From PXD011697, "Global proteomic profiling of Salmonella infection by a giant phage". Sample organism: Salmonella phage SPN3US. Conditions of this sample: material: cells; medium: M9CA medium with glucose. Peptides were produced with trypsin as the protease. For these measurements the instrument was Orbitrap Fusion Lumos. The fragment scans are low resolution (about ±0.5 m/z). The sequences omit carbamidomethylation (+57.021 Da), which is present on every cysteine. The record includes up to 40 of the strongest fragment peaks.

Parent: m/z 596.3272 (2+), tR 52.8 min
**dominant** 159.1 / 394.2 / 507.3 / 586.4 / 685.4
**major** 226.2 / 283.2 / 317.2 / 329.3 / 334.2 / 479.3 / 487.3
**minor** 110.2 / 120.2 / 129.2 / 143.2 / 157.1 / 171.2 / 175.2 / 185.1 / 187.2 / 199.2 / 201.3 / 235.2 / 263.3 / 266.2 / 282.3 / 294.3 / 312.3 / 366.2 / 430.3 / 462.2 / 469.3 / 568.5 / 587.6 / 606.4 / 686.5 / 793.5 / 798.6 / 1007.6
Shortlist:
1. (pyro)-QGPQIVVGTPGR [confident]
PTMs: cyclisation to pyroglutamate on the N-terminus; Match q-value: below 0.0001; Residues the ladder does not order: Q1-P3, P10-G11
Assignments:
ion	m/z
y7	685.4
b4	394.2
y6	586.4
b5	507.3
y5	487.3
a5	479.3
y3	329.3
a4	366.2
y8	798.6
y3-17	312.3
y1	175.2
y1-18	157.1
y7 M+1	686.5
b6	606.4
y6-18	568.5
y5-18	469.3
y4	430.3
b3	266.2